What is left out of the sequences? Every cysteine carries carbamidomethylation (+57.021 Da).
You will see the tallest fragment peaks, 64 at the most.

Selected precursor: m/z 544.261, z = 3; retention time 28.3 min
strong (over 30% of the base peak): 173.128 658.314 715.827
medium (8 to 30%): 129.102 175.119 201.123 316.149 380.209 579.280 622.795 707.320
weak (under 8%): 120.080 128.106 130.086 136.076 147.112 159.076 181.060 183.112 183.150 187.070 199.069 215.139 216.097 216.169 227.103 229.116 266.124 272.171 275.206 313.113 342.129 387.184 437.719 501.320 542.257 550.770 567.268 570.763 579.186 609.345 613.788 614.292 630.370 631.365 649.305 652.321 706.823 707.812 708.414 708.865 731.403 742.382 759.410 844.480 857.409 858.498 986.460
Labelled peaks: y1 (175.119) | y4 (501.320) | y5 (630.370) | y6 (759.410) | y6^2 (380.209) | y7^2 (437.719) | y9^2 (550.770) | y10^2 (579.280) | y11^2 (622.795) | y12^2 (658.314) | y13^2 (715.827) | b2 (201.123) | b3 (316.149) | b4 (387.184) | y6-NH3 (742.382) | y7-NH3 (857.409) | y8-NH3 (986.460) | y9-NH3^2 (542.257) | y10-NH3^2 (570.763) | y11-H2O^2 (613.788) | y12-H2O^2 (649.305) | y13-H2O^2 (706.823) | y13-NH3^2 (707.320) | b2-H2O (183.112) | a2 (173.128) | AS internal (159.076) | DA internal (187.070) | ASG internal (216.097) | PE internal (227.103) | LD internal (229.116) | PED internal (342.129) | y11-H2O^2 isotope (614.292)
Best hit: SLDASGPEDEEGIRR (very high)
Backbone bonds with an ion: 10 of 14
Order not fixed by the main ion series: S1-L2, P7-E8, G12-R14

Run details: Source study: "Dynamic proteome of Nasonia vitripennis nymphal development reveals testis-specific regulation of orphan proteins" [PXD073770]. The biological source of the sample is Nasonia vitripennis. Cleaved with trypsin. The peptides were measured on Q Exactive HF.